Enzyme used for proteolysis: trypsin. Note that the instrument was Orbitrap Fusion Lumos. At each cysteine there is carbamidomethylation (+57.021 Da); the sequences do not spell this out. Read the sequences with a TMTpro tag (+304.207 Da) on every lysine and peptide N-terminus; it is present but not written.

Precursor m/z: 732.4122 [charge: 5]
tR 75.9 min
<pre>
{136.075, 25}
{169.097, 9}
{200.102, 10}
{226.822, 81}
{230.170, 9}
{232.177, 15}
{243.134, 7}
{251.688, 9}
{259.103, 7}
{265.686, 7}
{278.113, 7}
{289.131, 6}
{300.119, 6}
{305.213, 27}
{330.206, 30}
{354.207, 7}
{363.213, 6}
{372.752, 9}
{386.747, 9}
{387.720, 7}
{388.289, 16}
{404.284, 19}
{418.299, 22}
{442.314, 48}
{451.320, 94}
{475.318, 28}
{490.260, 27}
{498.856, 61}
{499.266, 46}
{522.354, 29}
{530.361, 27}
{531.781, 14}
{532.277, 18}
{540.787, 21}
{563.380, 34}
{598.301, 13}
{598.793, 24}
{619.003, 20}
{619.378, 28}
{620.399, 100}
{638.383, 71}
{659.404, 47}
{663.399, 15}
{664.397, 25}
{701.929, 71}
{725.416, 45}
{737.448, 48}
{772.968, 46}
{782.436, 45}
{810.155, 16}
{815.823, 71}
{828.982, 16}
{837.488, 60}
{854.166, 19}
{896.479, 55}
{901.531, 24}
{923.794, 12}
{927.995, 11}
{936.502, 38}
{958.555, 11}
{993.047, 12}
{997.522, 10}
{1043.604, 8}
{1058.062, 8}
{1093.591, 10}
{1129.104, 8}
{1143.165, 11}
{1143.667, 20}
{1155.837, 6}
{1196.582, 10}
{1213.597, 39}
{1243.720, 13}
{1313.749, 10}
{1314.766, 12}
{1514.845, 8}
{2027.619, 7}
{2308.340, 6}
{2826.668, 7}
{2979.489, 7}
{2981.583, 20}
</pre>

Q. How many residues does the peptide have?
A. 22 amino acid residues.

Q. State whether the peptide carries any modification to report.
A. Negative.

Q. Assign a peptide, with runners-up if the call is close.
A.
  LGYSGNTTDPKEIEAAYNELKK (99%)

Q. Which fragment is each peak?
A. y1 451.32, y2²⁺ 442.31, y3²⁺ 498.86, y4²⁺ 563.38, y5²⁺ 620.40, y6²⁺ 701.93, y7²⁺ 737.45, y8²⁺ 772.97, y9²⁺ 837.49, y11²⁺ 958.56, y13³⁺ 815.82, y14³⁺ 854.17, b1 418.30, b2 475.32, b3 638.38, b4 725.42, b5 782.44, b6 896.48, b7 997.52, b9 1213.60, b12²⁺ 936.50, b13²⁺ 993.05, y9-NH3²⁺ 828.98, b9-NH3 1196.58, b12-NH3²⁺ 928.00, EI internal 243.13, SGN internal 259.10, YN internal 278.11, PK internal 530.36, PKE internal 659.40, PKEIE internal 901.53, imm(Y) 136.08, cleaved tag 305.21

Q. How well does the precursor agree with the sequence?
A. By calculation the m/z is 732.4154, which means an error of -4.4 ppm.

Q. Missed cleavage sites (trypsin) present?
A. 2, C-terminal to K11 and K21.